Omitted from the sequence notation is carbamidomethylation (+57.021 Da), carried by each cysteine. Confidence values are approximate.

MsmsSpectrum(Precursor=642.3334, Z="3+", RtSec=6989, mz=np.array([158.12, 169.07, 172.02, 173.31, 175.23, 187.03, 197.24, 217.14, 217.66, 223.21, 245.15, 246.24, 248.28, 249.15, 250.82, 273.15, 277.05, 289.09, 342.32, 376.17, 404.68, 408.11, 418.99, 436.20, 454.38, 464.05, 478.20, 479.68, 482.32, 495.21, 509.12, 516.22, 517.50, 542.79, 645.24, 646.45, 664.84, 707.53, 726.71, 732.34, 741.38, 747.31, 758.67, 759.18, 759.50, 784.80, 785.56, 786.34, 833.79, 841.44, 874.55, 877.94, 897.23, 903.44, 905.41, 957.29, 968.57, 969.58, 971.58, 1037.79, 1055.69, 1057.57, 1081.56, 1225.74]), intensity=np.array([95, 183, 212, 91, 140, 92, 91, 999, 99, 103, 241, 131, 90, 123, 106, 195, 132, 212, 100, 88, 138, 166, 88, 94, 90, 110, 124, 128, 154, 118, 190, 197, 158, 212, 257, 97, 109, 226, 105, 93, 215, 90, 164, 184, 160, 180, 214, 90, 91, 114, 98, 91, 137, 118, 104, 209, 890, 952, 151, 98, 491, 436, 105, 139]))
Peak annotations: [(175.23, "y1"), (516.22, "y4"), (645.24, "y5"), (968.57, "y8"), (1055.69, "y9"), (245.15, "b2"), (408.11, "b3"), (495.21, "b4"), (957.29, "b8"), (479.68, "b8++"), (158.12, "y1-NH3"), (741.38, "y6-NH3"), (217.14, "a2")]
Putative IDs:
- MLYSSCKSPLLEIVER: 99%
Error: -0.7 ppm
Bonds covered: 8 of 15
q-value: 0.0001
Species: Mus musculus
Residues whose order the peaks leave open: M1-L2, S5-K7, P9-L11, I13-E15

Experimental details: The sample comes from Mus musculus. Proteins were digested with trypsin. Fragment tolerance: 0.5 m/z.